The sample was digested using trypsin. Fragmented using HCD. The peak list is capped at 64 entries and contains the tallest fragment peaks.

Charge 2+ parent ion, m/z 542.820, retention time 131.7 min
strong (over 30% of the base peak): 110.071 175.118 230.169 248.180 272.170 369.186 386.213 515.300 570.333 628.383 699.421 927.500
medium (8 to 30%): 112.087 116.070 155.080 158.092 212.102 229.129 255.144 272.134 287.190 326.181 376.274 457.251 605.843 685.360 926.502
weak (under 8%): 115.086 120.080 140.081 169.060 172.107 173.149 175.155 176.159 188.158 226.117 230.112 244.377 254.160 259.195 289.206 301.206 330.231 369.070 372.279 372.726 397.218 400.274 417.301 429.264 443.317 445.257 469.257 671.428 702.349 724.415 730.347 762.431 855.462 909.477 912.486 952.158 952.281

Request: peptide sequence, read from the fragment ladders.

From precursor m/z 542.820 and charge 2+, the neutral mass comes to 1083.625 Da.

In the y series, reading runs from the C-terminus and begins at water plus a proton (19.018):
y1 175.118: +156.100 = R
y? 386.213: +211.095 = a mass that would fit N + P
y? 457.251: +71.038 = A
y? 570.333: +113.082 = L/I
y? 685.360: +115.027 = D
Difference between MH+ and the last y ion: 399.27 = a mass that would fit A + V, or G + L/I, after taking off the terminal +229.16

b ladder, starting at 1.007 for a proton, read from the N-terminus:
b1 287.190: +286.183 = G with the terminal +229.16
b2 400.274: +113.084 = L/I
b3 515.300: +115.026 = D
b4 628.383: +113.083 = L/I
b5 699.421: +71.038 = A

Partial sequence: (+229.16)-GLDLA<211.095>R. L = Leu or Ile.

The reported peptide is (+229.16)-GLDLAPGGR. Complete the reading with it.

211.095 Da is PGG, whose residues add up to 211.096.
The peptide's calculated mass is 1083.624 Da.

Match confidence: 0.99
Matched peaks:
- y1, 175.118
- y4, 386.213
- y5, 457.251
- y5^2, 229.129
- y6, 570.333
- y7, 685.360
- b1, 287.190
- b2, 400.274
- b3, 515.300
- b4, 628.383
- b5, 699.421
- y1-NH3, 158.092
- y3-NH3, 272.134
- y4-NH3, 369.186
- a1, 259.195
- a2, 372.279
- a5, 671.428
- int PG, 155.080
- int PGG, 212.102
- int APG, 226.117
- imm(R-NH3), 112.087
- whole tag, 230.169